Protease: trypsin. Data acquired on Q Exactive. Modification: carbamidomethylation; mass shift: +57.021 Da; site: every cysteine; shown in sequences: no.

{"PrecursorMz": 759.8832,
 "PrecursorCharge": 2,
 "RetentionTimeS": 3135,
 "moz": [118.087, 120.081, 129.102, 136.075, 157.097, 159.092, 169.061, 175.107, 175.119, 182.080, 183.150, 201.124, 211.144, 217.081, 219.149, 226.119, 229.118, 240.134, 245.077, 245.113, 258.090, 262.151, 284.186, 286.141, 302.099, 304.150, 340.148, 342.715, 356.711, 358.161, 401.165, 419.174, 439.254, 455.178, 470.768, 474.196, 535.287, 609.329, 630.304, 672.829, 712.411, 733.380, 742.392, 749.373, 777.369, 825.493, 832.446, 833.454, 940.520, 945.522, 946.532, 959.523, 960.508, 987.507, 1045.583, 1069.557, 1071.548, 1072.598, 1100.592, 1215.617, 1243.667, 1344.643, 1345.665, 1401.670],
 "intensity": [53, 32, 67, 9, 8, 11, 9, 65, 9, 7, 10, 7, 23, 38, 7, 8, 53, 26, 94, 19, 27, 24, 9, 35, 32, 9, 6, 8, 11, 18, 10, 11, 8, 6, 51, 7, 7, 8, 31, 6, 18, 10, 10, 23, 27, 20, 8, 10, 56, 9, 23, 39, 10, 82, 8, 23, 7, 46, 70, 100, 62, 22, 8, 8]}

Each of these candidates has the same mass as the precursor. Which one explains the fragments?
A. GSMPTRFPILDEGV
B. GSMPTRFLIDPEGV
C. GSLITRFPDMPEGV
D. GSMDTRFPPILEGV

Answer: A
Looking at matched b and y ions, we get 16 for A, 13 for B, 8 for C and 8 for D.

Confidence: 99%
Peak assignments:
mz,ion
1215.62,b11+
245.08,internal DE
987.51,b9+
1100.59,b10+
175.11,y2+
1243.67,y11+
118.09,y1+
229.12,internal LD
1072.60,a10+
217.08,internal DE-CO
286.14,y3-H2O+
302.10,internal DEG
120.08,imm. F
630.30,b6+
777.37,b7+
258.09,b3-H2O+
749.37,a7+
211.14,internal PI
1344.64,b12+
712.41,internal PTRFPI
358.16,internal LDE
419.17,y4+
742.39,y7+
401.17,y4-H2O+
183.15,internal PI-CO
304.15,y3+
439.25,internal PILD
1401.67,b13+
157.10,y2-H2O+
1045.58,y9+
201.12,internal LD-CO
474.20,b5+
340.15,internal LDE-H2O
672.83,b12++